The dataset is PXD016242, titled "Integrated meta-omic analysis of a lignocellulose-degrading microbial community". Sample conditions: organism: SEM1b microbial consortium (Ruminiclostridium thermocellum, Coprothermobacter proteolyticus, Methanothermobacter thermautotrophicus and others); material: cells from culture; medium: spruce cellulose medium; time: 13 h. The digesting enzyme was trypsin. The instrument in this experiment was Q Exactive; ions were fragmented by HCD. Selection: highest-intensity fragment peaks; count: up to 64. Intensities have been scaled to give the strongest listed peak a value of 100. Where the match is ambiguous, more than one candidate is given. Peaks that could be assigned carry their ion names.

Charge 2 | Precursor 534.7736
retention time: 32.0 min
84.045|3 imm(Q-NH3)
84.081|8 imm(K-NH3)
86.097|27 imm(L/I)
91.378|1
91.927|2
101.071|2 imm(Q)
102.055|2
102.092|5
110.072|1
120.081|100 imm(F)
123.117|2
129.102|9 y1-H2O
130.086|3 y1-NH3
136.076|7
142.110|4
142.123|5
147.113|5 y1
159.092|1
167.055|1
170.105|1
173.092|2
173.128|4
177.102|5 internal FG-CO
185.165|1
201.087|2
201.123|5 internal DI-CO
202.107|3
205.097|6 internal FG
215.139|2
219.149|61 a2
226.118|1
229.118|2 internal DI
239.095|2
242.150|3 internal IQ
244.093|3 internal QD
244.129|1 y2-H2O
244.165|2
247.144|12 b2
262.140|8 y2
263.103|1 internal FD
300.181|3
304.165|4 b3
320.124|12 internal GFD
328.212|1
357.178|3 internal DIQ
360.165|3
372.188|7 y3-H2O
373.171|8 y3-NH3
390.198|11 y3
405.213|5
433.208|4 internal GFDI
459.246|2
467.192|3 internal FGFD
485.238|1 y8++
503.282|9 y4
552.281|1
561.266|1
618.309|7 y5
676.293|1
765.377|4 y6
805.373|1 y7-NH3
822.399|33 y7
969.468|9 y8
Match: VFGFDIQDK
Probability correct: 99%
Elemental formula: C50H73N11O15 | Matched intensity: 85% | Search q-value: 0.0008 | From protein: rRNA methylase (Cthe_0696, A3DDA2) | Measured neutral mass: 1067.533 Da | Order not fixed by the main ion series: none